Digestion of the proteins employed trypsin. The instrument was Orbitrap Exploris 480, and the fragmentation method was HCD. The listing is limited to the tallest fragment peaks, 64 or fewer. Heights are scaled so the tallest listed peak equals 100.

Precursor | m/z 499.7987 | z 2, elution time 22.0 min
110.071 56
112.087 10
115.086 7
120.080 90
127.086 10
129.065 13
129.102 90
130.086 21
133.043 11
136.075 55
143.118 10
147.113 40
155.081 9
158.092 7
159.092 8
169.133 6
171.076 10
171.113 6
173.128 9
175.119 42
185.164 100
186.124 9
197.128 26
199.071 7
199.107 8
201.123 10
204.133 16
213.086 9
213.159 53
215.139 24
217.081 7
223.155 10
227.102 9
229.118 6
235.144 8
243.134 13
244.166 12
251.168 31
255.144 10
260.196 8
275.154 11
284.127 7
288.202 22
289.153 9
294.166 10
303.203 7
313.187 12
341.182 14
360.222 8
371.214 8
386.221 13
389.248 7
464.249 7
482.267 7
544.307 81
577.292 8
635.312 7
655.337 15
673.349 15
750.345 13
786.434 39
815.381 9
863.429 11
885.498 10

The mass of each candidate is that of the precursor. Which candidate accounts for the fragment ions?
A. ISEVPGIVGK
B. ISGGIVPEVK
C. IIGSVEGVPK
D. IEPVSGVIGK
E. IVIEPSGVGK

Option E, IVIEPSGVGK. Matched b and y fragment ions: 5 for A, 3 for B, 3 for C, 4 for D and 9 for E.

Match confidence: 99%
Fragment assignments: [(129.102, "y1-H2O"), (130.086, "y1-NH3"), (147.113, "y1"), (185.164, "a2"), (186.124, "y2-H2O"), (204.133, "y2"), (213.159, "b2"), (303.203, "y3"), (341.182, "int PSGV"), (360.222, "y4"), (544.307, "y6"), (655.337, "y7-H2O"), (673.349, "y7"), (786.434, "y8"), (885.498, "y9")]